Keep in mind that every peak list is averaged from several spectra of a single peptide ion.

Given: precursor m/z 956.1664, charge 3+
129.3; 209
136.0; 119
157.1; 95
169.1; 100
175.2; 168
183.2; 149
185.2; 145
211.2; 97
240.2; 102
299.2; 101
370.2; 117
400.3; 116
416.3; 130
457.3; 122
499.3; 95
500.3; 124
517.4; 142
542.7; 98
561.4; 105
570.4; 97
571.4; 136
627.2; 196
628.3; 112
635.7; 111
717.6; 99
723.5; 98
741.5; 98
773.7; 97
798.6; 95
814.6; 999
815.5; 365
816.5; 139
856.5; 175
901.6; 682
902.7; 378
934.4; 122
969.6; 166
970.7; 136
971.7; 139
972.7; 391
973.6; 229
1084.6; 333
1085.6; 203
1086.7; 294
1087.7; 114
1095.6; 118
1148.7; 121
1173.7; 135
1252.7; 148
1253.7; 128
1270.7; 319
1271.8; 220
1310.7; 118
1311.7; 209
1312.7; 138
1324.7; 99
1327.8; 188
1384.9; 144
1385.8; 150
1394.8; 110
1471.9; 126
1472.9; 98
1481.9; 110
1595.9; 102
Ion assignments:
* 175.2 = y1
* 183.2 = a2
* 211.2 = b2
* 416.3 = y4
* 499.3 = y5-H2O
* 517.4 = y5
* 570.4 = b5-NH3
* 717.6 = y7
* 814.6 = y8
* 815.5 = y8 13C
* 901.6 = y9
* 902.7 = y9 13C
* 972.7 = y10
* 973.6 = y10 13C
* 1086.7 = y11
* 1087.7 = y11 13C
* 1173.7 = y12
* 1252.7 = y13-H2O
* 1270.7 = y13
* 1271.8 = y13 13C
* 1324.7 = b12
* 1327.8 = y14
* 1384.9 = y15
* 1385.8 = y15 13C
* 1471.9 = y16
* 1472.9 = y16 13C
* 1595.9 = y18-H2O
Likeliest peptide: LPKFTHFVDPAAASGGPSNASPSLTGLAR
Posterior probability: 0.99
Calculated mass: 2865.4773 Da

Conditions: Origin (species): Zea mays. Fragmentation: HCD. Fragment masses are of low resolution, good to about 0.5 m/z.